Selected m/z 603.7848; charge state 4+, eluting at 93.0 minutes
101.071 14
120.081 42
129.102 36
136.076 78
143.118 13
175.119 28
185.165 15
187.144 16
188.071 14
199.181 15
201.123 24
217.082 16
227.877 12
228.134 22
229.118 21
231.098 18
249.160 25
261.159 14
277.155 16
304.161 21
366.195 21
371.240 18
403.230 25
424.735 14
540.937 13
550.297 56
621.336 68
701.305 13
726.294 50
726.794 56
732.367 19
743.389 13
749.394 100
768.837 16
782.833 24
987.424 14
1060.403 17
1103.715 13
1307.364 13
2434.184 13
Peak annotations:
ion	m/z
imm(Q)	101.071
imm(F)	120.081
imm(Y)	136.076
y(1)	175.119
internal DL-CO	201.123
internal VQ	228.134
internal DL	229.118
a(2)	249.160
b(2)	277.155
y(2)	304.161
y(6)-H2O++	366.195
y(3)	403.230
y(7)++	424.735
y(4)	550.297
y(5)	621.336
b(12)++	726.294
b(12)++ iso1	726.794
y(6)-NH3	732.367
y(6)	749.394
b(13)++	782.833
Top candidate: IYDPHTYEGMEDLVQAFVER - 90%
Formula: C108H158N26O35S; Calculated monoisotopic mass: 2411.1104 Da; Error: -0.1 ppm; Matched intensity: 70%; Cleavages seen: 9 of 19; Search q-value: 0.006; Source protein: Phosphate acetyltransferase (pta, P39646); Protein positions: 69-88; Organism: Bacillus subtilis

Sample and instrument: Sample from Bacillus subtilis subsp. subtilis str. 168. Experimental condition: strain: 168; material: cell debris (insoluble fraction); treatment: in-cell crosslinking with DSSO; fraction: SCX 5. The peptides come from proteins digested with trypsin. Instrument of acquisition: Q Exactive HF.